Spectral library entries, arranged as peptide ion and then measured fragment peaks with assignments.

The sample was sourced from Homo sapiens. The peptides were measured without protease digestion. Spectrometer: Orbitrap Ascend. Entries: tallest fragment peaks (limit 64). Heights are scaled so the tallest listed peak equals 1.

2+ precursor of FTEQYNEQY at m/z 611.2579
119.049/0.046  120.081/0.133(imm(F))  123.044/0.033  129.066/0.054  136.076/0.305(imm(Y))  147.044/0.036  165.055/0.169  176.107/0.066  182.081/0.279(y1+)  212.139/0.047
221.129/0.104(a2+)  226.082/0.044  231.114/0.069(b2-H2O+)  240.098/0.125  244.093/0.050  247.108/0.088  249.124/0.055(b2+)  258.108/0.058  264.135/0.121  278.113/0.051
292.129/0.150(y2-H2O+)  293.113/0.161(y2-NH3+)  310.140/0.055(y2+)  320.073/0.037  355.072/0.053  359.155/0.050(int TEQ)  360.155/0.085(b3-H2O+)  361.187/0.178  372.152/0.042(int NEQ)  378.167/0.028(b3+)
385.255/0.033  395.193/0.051  404.145/0.065  406.245/0.101  407.156/0.063(int YNE)  417.126/0.169  421.173/0.036(y3-H2O+)  422.156/0.053(y3-NH3+)  439.747/0.035  458.240/1.000
488.215/0.051(b4-H2O+)  500.180/0.056  505.210/0.026  506.225/0.144(b4+)  514.180/0.100  517.204/0.026  518.188/0.054  535.216/0.052(y4-H2O+)  562.338/0.044  583.236/0.037
634.250/0.028  641.293/0.041(a5+)  646.248/0.028  651.278/0.034(b5-H2O+)  669.287/0.091(b5+)  711.135/0.107  748.289/0.030  765.307/0.050  783.330/0.094(b6+)  876.336/0.026
894.364/0.039(b7-H2O+)  895.353/0.041(b7-NH3+)  912.375/0.087(b7+)  1023.404/0.027(b8-NH3+)
Match confidence: high

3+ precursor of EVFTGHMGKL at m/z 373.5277
110.071/0.058(imm(H))  120.081/0.653(imm(F))  121.004/0.033  121.012/0.038  121.019/0.048  121.026/0.102  121.043/0.043  121.050/0.040  121.058/0.040  121.065/0.051
129.102/0.131  132.102/0.034(y1+)  136.076/0.030  138.091/0.036  153.055/0.046  159.092/0.038  176.107/0.123  183.113/0.415  186.124/0.054  195.088/0.062
201.123/0.123(a2+)  221.128/0.079  240.135/0.029  249.098/0.024  249.125/0.026  266.060/0.050  267.109/0.028  268.979/0.086  269.048/0.033  269.106/0.027
270.975/0.179  273.148/0.027  283.048/0.024  285.010/0.288  287.007/0.605  293.162/0.090(y5++)  296.135/0.088(int TGH)  309.115/0.033  317.165/0.040(int MGK)  317.219/0.045(y3+)
319.155/0.050  326.128/0.052(int GHM)  330.005/0.045  337.110/0.043  337.146/0.057  345.250/0.045  355.070/0.543  355.118/0.100  355.156/0.130  357.068/1.000
445.732/0.025(y8++)  448.258/0.105(y4+)  511.245/0.034  529.258/0.026  585.317/0.031(y5+)  612.292/0.060  630.305/0.039  642.341/0.192(y6+)  725.370/0.047(y7-H2O+)  743.388/0.248(y7+)
777.372/0.037  803.498/0.044  828.725/0.024  913.532/0.064
Match confidence: high

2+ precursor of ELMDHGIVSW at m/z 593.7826
110.071/0.029(imm(H))  120.081/0.026  129.102/0.031  132.081/0.040  146.060/0.062  159.092/0.213(imm(W))  187.087/0.030(y1-H2O+)  187.108/0.023(int VS)  188.071/1.000  195.088/0.025(int HG)
197.129/0.043  205.097/0.447(y1+)  215.139/0.150(a2+)  233.165/0.068  235.122/0.018  243.135/0.023(b2+)  245.092/0.030  246.124/0.072  259.122/0.055  261.159/0.028
274.119/0.080(y2-H2O+)  292.129/0.792(y2+)  302.113/0.020  308.172/0.020(int HGI)  316.129/0.101  319.140/0.025  355.071/0.036  373.187/0.018(y3-H2O+)  384.688/0.016  390.203/0.019
407.240/0.023(int HGIV)  423.199/0.023(int DHGI)  441.156/0.016(int MDHG)  522.267/0.017  526.245/0.031  554.240/0.048  580.254/0.040  598.266/0.025(a5+)  608.250/0.083(b5-H2O+)  626.260/0.070(b5+)
653.310/0.041  665.271/0.226(b6-H2O+)  683.282/0.251(b6+)  722.335/0.018  740.339/0.022  750.359/0.173  751.352/0.035  768.371/0.137(a7+)  778.356/0.412(b7-H2O+)  781.388/0.033
782.352/0.020  796.367/0.529(b7+)  813.390/0.025(y7+)  849.426/0.067  867.438/0.071(a8+)  877.424/0.364(b8-H2O+)  895.435/0.632(b8+)  944.430/0.131(y8+)  946.448/0.223  964.457/0.429(b9-H2O+)
964.583/0.017  982.466/0.223(b9+)  1150.531/0.052  1186.575/0.048
Match confidence: high